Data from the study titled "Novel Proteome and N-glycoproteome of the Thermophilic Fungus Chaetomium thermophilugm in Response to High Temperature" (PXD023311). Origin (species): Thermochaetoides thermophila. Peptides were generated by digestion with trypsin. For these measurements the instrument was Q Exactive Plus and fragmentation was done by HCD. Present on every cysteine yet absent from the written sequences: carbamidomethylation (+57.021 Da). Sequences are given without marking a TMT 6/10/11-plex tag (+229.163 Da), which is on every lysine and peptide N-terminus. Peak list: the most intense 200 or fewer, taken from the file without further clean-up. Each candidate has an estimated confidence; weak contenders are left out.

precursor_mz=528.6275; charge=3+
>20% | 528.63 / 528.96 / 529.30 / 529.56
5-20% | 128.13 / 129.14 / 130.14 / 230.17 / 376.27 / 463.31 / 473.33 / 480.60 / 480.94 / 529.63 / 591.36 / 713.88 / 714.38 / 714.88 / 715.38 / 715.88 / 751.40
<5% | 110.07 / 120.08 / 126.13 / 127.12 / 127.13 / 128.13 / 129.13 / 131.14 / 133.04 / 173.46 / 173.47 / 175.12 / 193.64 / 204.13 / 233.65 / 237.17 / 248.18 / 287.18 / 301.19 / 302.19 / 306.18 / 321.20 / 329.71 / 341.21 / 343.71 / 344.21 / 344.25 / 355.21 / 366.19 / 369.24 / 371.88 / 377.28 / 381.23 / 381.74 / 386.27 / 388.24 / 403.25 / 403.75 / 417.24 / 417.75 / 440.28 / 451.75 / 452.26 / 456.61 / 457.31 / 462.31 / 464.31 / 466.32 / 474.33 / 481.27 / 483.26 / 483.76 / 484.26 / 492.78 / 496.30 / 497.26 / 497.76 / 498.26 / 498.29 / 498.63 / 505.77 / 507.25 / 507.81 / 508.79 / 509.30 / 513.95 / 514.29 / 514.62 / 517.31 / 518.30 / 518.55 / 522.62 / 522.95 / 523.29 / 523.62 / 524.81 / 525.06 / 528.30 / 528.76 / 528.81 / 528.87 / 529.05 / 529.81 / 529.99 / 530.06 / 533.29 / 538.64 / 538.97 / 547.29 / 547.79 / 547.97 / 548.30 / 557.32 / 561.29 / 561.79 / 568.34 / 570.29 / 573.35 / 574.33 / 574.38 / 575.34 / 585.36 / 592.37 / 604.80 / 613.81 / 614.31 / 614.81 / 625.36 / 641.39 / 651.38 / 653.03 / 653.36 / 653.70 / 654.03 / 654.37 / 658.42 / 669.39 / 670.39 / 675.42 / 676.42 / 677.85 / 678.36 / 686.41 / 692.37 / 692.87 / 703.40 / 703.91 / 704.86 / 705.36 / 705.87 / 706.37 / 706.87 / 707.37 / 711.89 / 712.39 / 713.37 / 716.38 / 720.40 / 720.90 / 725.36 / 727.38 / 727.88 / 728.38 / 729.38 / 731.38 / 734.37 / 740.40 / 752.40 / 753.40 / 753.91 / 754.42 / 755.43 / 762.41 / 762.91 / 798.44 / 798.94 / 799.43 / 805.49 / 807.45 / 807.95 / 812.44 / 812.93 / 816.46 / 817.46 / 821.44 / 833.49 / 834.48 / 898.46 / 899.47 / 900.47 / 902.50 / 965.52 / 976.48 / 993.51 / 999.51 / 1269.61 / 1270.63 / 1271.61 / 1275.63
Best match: RAQTFCQSK
How sure: secure
Molecular formula: C62[13C]8H116N18[15N]2O19S
Protein match: Rab small monomeric GTPase-like protein (CTHT_0065990, G0SGE1)
Residues whose order the peaks leave open: none
Matched peaks:
Imm-F	120.08
tag reporter	126.13
tag reporter	127.12
tag reporter	127.13
tag reporter	128.13
tag reporter	128.13
tag reporter	129.13
tag reporter	129.14
tag reporter	130.14
tag reporter	131.14
Imm-C(cam)	133.04
b1++	193.64
cleaved tag	230.17
y3-H2O++	287.18
b4++	343.71
b4++ iso1	344.21
y1+	376.27
y1+ iso1	377.28
b1+	386.27
b5++	417.24
b5++ iso1	417.75
b2-NH3+	440.28
b2+	457.31
y2+	463.31
y2+ iso1	464.31
b6++	497.26
b6++ iso1	497.76
parent-H2O+++	522.62
parent-NH3+++	522.95
parent-NH3+++ iso1	523.29
parent-NH3+++ iso2	523.62
parent+++	528.63
b7++	561.29
b7++ iso1	561.79
b3-NH3+	568.34
y3-H2O+	573.35
y3-NH3+	574.33
y3-NH3+ iso1	575.34
b3+	585.36
y3+	591.36
y3+ iso1	592.37
b8++	604.80
a4+	658.42
b4-NH3+	669.39
b4-NH3+ iso1	670.39
b4+	686.41
y4-NH3+	734.37
y4+	751.40
y4+ iso1	752.40
y4+ iso2	753.40
a5+	805.49
b5-NH3+	816.46
b5-NH3+ iso1	817.46
b5+	833.49
y5+	898.46
y5+ iso1	899.47
y5+ iso2	900.47
a6+	965.52
b6-NH3+	976.48
b6+	993.51
y6+	999.51